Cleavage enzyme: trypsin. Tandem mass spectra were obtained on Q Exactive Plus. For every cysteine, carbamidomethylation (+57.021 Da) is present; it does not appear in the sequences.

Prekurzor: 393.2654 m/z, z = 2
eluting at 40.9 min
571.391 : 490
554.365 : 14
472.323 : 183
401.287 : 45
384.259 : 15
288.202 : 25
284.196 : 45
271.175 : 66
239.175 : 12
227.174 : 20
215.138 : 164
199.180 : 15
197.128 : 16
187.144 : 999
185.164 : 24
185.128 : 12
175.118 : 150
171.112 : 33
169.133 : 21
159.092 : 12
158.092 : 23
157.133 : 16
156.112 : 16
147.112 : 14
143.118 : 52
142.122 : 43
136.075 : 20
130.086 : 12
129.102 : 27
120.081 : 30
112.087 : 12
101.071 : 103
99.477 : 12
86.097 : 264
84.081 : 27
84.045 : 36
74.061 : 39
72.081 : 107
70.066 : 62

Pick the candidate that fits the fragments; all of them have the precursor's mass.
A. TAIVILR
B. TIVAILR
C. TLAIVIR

TIVAILR, listed as B. b and y ions with a match: 3 for A, 6 for B and 4 for C.

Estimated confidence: 99%
Ions assigned: {"72.081": "immonium V", "74.061": "a1", "86.097": "immonium L/I", "112.087": "immonium R-NH3", "143.118": "VA-CO internal", "157.133": "AI-CO internal", "158.092": "y1-NH3", "171.112": "VA internal", "175.118": "y1", "185.128": "AI internal", "187.144": "a2", "197.128": "b2-H2O", "199.180": "IL-CO internal", "215.138": "b2", "227.174": "IL internal", "271.175": "y2-NH3", "284.196": "IVA internal", "288.202": "y2", "384.259": "p-H2O²⁺", "401.287": "y3", "472.323": "y4", "554.365": "y5-NH3", "571.391": "y5"}